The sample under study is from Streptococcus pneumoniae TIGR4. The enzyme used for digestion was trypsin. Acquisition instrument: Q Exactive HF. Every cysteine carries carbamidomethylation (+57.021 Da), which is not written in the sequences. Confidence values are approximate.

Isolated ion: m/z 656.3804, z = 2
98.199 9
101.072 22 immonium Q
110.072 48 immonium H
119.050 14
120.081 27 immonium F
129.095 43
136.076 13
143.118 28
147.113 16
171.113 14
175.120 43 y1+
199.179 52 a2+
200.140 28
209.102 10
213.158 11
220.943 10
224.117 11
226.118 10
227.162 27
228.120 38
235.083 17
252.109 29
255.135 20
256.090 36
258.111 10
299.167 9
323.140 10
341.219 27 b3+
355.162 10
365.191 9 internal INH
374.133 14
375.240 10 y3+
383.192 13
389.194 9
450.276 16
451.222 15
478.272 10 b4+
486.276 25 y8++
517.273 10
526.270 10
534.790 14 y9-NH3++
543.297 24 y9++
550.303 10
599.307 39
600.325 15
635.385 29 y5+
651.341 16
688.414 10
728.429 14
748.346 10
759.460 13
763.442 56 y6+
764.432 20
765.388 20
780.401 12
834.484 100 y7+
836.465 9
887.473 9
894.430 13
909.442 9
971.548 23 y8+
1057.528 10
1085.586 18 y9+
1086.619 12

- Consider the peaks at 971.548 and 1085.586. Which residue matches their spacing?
  Delta = 114.038; match: asparagine (N) (residue mass 114.043).

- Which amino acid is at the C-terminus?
  R = arginine.

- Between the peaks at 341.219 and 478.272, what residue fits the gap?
  The separation is 137.053, consistent with histidine (H) at residue mass 137.059.

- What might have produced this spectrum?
  IINHAQFITVR (99%)

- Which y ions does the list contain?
  y1, y3, y5, y6, y7, y8 and y9.

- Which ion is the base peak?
  mz=834.484; ion=y7+; description=the last 7 residues (AQFITVR), charge 1+

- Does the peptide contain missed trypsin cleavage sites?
  None.

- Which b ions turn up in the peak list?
  b3 and b4.